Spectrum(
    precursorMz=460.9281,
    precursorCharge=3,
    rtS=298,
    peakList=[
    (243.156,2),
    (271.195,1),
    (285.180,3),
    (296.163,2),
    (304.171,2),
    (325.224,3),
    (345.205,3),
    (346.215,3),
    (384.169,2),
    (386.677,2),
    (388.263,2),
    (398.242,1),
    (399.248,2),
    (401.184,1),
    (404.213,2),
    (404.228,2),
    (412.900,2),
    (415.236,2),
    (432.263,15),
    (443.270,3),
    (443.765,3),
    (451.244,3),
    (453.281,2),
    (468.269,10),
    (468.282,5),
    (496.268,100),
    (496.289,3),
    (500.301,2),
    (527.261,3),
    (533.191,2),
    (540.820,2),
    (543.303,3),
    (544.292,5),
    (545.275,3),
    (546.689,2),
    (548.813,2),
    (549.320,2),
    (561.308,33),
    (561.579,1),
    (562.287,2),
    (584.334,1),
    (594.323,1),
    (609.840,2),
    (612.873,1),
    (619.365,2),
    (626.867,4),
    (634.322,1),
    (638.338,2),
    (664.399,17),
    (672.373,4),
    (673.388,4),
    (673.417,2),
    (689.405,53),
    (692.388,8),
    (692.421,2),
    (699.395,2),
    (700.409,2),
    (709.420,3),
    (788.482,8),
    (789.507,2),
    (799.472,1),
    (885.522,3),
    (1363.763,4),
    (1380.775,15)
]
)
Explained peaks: 432.263 y3 +KER, 561.308 y4 +E, 689.405 y5 +K, 345.205 y5++, 788.482 y6 +V, 885.522 y7 +P, 443.270 y7++, 548.813 y9++ +PN, 626.867 y10++ +R, 496.268 b5, 692.388 b7 +PV, 415.236 y3-NH3, 543.303 y4-H2O, 672.373 y5-NH3, 664.399 a7
Likeliest peptide: GARPNPVKEKER
Est. probability: 99%
Modified residues: none
Monoisotopic mass: 1379.7633 Da
Matched intensity: 67%
Cleavages seen: 7 of 11
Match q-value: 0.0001
Measured neutral mass: 1379.762 Da

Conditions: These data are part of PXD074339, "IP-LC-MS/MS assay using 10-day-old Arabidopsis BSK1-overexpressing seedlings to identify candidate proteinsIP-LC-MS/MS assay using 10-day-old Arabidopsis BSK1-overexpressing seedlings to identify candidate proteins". Sample from Arabidopsis thaliana. Conditions of this sample: material: seedlings; time: 10 days; extract: anti-GFP immunoprecipitation. The enzyme used for digestion was trypsin. Measured on timsTOF Pro (CID).